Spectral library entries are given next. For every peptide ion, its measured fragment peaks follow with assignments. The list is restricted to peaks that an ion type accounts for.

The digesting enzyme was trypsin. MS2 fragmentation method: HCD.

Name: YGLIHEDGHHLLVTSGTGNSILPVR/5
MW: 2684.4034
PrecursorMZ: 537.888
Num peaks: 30
173.128 6 int VT-CO
175.119 22 y1
185.164 8 int LV-CO
186.123 10 y3²⁺
197.127 9 int PV
201.123 7 int VT
203.084 7 b2-H2O
213.159 5 int LV
221.092 5 b2
242.666 6 y4²⁺
274.187 5 y2
334.176 10 b3
354.213 10 y3-NH3
371.239 83 y3
467.301 5 y4-NH3
484.323 100 y4
580.265 21 b10²⁺
584.317 6 b5
597.408 26 y5
636.808 25 b11²⁺
684.439 14 y6
693.351 33 b12²⁺
742.884 12 b13²⁺
743.388 13 b13²⁺+i
784.399 10 b14-H2O²⁺
784.902 11 b14-H2O²⁺+i
793.411 5 b14²⁺
828.395 7 b7
865.440 6 b16²⁺
944.479 6 b18²⁺
Assignment confidence: very strong, 99%

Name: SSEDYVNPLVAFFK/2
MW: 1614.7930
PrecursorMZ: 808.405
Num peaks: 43
147.076 16 a2
147.113 20 y1
157.061 20 b2-H2O
171.113 5 int VA
175.071 27 b2
183.149 10 int PL-CO
211.144 13 int PL
212.103 5 int NP
227.066 11 int ED-H2O
235.144 12 int YV-CO
245.077 24 int ED
251.103 15 int DY-CO
263.139 11 int YV
276.172 5 y2-H2O
277.154 5 y2-NH3
279.098 13 int DY
286.103 32 b3-H2O
294.181 28 y2
304.115 13 b3
310.213 18 int PLV
314.098 5 int SED-H2O
332.110 28 int SED
381.250 19 int PLVA
401.130 23 b4-H2O
408.140 6 int EDY
419.141 47 b4
424.255 26 int VNPL
441.250 32 y3
512.287 78 y4
528.320 16 int PLVAF
554.208 25 a5
564.193 20 b5-H2O
582.207 17 b5
611.358 32 y5
675.390 5 int PLVAFF
681.276 5 b6
724.437 6 y6
821.492 100 y7
918.516 10 y8-NH3
935.535 97 y8
1034.606 62 y9
1197.673 23 y10
1312.707 29 y11
Assignment confidence: very strong, 99%